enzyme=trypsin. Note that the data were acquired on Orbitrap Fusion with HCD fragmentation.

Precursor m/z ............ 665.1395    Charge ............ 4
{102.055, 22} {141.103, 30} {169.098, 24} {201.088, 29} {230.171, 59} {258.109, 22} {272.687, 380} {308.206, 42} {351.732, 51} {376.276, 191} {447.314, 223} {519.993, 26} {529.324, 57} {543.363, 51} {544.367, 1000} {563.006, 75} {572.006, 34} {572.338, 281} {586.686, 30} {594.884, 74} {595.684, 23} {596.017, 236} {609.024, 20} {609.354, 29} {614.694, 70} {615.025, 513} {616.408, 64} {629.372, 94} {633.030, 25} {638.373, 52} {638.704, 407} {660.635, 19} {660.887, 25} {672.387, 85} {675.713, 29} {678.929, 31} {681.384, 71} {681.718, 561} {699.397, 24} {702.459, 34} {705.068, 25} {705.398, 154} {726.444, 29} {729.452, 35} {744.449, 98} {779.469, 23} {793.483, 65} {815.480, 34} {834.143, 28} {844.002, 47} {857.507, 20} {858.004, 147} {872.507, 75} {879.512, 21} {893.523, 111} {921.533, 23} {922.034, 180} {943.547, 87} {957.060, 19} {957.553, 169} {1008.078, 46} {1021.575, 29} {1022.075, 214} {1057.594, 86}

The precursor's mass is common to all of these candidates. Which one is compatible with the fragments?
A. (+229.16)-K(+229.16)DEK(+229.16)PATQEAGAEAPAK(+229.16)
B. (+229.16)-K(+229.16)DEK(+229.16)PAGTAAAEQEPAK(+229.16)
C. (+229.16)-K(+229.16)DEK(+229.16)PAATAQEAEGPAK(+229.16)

A = (+229.16)-K(+229.16)DEK(+229.16)PATQEAGAEAPAK(+229.16). For the b and y ions, the match counts are 28 for A, 12 for B and 10 for C.

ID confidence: confident, 99%
Ion assignments:
| m/z | ion |
|---|---|
| 102.055 | immonium E |
| 141.103 | int PA-CO |
| 169.098 | int PA |
| 201.088 | int EA |
| 230.171 | whole tag |
| 258.109 | int QE |
| 272.687 | y3(2+) |
| 308.206 | y4(2+) |
| 351.732 | b2(2+) |
| 376.276 | y1 |
| 447.314 | y2 |
| 529.324 | b8(3+) |
| 544.367 | y3 |
| 572.338 | b9(3+) |
| 594.884 | b4(2+) |
| 596.017 | b10(3+) |
| 615.025 | b11(3+) |
| 638.704 | b12(3+) |
| 660.635 | parent-H2O(4+) |
| 660.887 | parent-NH3(4+) |
| 678.929 | b6(2+) |
| 681.718 | b13(3+) |
| 702.459 | b2 |
| 705.398 | b14(3+) |
| 726.444 | y5-H2O |
| 729.452 | b7(2+) |
| 744.449 | y5 |
| 793.483 | b8(2+) |
| 815.480 | y6 |
| 858.004 | b9(2+) |
| 872.507 | y7 |
| 893.523 | b10(2+) |
| 922.034 | b11(2+) |
| 943.547 | y8 |
| 957.553 | b12(2+) |
| 1022.075 | b13(2+) |
| 1057.594 | b14(2+) |